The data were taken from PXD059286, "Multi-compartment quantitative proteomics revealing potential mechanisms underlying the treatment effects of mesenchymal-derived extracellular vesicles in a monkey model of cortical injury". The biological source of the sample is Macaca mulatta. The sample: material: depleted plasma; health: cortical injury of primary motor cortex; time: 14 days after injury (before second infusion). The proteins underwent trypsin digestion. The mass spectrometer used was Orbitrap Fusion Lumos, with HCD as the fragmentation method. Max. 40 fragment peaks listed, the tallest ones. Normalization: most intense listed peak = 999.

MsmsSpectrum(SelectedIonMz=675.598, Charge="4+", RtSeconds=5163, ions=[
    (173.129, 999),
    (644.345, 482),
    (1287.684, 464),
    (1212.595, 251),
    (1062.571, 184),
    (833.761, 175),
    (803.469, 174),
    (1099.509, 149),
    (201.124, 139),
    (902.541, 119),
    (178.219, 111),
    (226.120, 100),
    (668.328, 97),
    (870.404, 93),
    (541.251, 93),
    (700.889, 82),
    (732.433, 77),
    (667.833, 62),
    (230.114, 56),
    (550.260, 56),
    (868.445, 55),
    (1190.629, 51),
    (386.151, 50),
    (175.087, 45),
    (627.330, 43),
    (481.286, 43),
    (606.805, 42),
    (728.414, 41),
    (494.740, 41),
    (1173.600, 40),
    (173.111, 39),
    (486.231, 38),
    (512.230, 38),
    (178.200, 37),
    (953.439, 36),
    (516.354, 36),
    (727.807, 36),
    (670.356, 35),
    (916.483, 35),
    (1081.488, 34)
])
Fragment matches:
y4 516.354
y6 +TD 732.433
y7 +A 803.469
y8 +V 902.541
y9 +C[Carbamidomethyl] 1062.571
y10 +Q 1190.629
y11 +P 1287.684
y11++ 644.345
y12++ +L 700.889
y15++ +W[Oxidation]TQ 916.483
y21+++ 833.761
b2 +SI 201.124
b8 868.445
y10-NH3 1173.600
a2 173.129
internal-PQ 226.120
internal-TQ 230.114
internal-PQC[Carbamidomethyl] 386.151
internal-TC[Carbamidomethyl]IH 512.230
Peptide candidates:
  SITC[Carbamidomethyl]IHGVW[Oxidation]TQLPQC[Carbamidomethyl]VATDQLKK - 40%
Precursor neutral mass: 2698.363 Da